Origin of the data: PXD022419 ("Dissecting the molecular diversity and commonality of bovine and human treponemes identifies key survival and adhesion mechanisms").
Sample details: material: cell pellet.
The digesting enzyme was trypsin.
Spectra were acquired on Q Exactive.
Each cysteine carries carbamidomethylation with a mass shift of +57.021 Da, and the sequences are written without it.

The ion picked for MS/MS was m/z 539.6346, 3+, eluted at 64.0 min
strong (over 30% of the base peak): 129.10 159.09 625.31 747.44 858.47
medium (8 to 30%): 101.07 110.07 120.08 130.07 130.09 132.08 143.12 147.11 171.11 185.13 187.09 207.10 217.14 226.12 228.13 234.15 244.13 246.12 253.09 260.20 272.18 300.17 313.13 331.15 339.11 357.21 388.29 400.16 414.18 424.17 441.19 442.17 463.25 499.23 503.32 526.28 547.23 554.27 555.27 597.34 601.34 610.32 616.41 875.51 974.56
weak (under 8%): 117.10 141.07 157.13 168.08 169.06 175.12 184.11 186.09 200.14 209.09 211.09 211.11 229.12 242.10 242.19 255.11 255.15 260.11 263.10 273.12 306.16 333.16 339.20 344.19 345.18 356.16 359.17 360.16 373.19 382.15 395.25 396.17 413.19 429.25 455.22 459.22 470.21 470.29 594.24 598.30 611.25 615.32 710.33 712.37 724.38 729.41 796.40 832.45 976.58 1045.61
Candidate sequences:
1. QGSWLAVQMLDKLK | 0.99
Monoisotopic mass: 1615.8756 Da; Backbone bonds with an ion: 11 of 13; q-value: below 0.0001; Order not shown by the fragments: Q1-G2, W4-L5
What each peak is: 129.10 (y1-H2O), 130.09 (y1-NH3), 147.11 (y1), 159.09 (imm. W), 168.08 (b2-H2O), 169.06 (b2-NH3), 186.09 (b2), 242.19 (y2-H2O), 255.11 (b3-H2O), 260.20 (y2), 273.12 (b3), 357.21 (internal LDK), 359.17 (internal VQM), 360.16 (internal MLD), 373.19 (internal QML), 388.29 (y3), 429.25 (y7-H2O++), 441.19 (b4-H2O), 442.17 (b4-NH3), 503.32 (y4), 554.27 (b5-H2O), 555.27 (b5-NH3), 616.41 (y5), 625.31 (b6-H2O), 724.38 (b7-H2O), 747.44 (y6), 858.47 (y7-NH3), 875.51 (y7), 974.56 (y8), 1045.61 (y9)